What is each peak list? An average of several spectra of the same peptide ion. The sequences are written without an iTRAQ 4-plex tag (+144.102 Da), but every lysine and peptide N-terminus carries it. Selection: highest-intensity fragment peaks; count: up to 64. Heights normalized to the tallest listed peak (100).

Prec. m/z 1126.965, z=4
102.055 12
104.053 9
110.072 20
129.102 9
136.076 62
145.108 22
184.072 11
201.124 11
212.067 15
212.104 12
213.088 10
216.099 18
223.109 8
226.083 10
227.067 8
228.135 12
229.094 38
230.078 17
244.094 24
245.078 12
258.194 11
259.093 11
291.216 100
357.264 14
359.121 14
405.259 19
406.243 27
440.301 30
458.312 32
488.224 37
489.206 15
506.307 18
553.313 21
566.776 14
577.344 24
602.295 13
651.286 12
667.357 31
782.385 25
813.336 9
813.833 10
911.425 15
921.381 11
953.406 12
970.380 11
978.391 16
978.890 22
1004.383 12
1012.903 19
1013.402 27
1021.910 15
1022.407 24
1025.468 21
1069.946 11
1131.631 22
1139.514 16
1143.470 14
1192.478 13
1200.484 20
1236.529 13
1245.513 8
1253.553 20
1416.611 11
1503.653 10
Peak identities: 291.216 y1 | 406.243 y2 | 553.313 y3 | 667.357 y4 | 782.385 y5 | 911.425 y6 | 1025.468 y7 | 1139.514 y8 | 1253.553 y9 | 1416.611 y10 | 1503.653 y11 | 488.224 b3 | 651.286 b4 | 953.406 b7 | 1245.513 b9 | 813.336 b12++ | 978.391 b15++ | 1021.910 b16++ | 1200.484 b19++ | 1236.529 y9-NH3 | 1012.903 b16-H2O++ | 1013.402 b16-NH3++ | 1069.946 b17-NH3++ | 201.124 int. SI | 216.099 int. TN | 226.083 int. NE-H2O | 227.067 int. ED-H2O | 229.094 int. NN | 230.078 int. ND | 244.094 int. NE | 245.078 int. ED | 259.093 int. EE | 359.121 int. NED | 489.206 int. IEDM | 102.055 imm(E) | 104.053 imm(M) | 110.072 imm(H) | 136.076 imm(Y) | 145.108 whole tag | 813.833 b12++ isotope | 978.890 b15++ isotope | 1022.407 b16++ isotope
Peptide candidates:
1. NNDYSTNYEEHNTNDSIEDMNEDLSYNNNEDNFDK | almost certain, 99%
Elemental formula: C179[13C]6H266N50[15N]2O78S; Bond coverage: 19 of 34; Order not shown by the fragments: N1-D3, S5-N7, Y8-E9, E10-N12, T13-D15, I17-D19, M20-L24

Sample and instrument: Species of origin: Plasmodium falciparum. Note that fragmentation was by HCD.